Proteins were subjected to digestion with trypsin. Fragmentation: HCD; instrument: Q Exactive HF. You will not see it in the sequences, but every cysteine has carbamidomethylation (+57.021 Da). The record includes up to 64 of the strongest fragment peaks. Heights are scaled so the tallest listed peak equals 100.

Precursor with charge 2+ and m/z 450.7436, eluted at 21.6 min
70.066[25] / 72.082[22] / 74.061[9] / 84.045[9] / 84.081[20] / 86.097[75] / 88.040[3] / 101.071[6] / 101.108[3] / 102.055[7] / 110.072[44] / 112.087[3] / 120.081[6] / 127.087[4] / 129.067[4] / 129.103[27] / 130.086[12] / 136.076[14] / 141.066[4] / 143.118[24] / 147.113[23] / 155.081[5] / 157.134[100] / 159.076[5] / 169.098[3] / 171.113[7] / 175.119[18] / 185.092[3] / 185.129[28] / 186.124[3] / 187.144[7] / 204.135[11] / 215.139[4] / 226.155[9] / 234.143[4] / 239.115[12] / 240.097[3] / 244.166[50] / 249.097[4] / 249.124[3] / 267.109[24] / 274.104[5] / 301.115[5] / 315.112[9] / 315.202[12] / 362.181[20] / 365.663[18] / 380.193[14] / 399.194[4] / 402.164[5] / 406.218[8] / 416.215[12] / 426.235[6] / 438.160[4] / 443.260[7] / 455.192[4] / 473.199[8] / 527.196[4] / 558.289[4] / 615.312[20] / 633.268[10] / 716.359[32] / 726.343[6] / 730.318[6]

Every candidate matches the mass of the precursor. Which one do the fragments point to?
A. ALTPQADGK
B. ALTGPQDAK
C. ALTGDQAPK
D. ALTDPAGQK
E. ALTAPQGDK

Choose C, ALTGDQAPK. Matched b and y ion counts: 5 for A, 5 for B, 8 for C, 4 for D and 4 for E.

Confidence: secure
Identified fragments: 70.066 (Imm-P), 74.061 (Imm-T), 84.045 (Imm-Q-17), 84.081 (Imm-K-17), 86.097 (Imm-L/I), 88.040 (Imm-D), 101.071 (Imm-Q), 101.108 (Imm-K), 129.103 (y1-18), 130.086 (y1-17), 141.066 (internal TG-18), 147.113 (y1), 157.134 (a2), 159.076 (internal TG), 169.098 (internal AP), 185.129 (b2), 187.144 (internal LT-28), 215.139 (internal LT), 226.155 (y2-18), 244.166 (y2), 274.104 (internal TGD), 301.115 (internal GDQ), 315.202 (y3), 402.164 (internal TGDQ), 406.218 (y8-18(2+)), 426.235 (y4-17), 443.260 (y4), 558.289 (y5), 615.312 (y6), 716.359 (y7)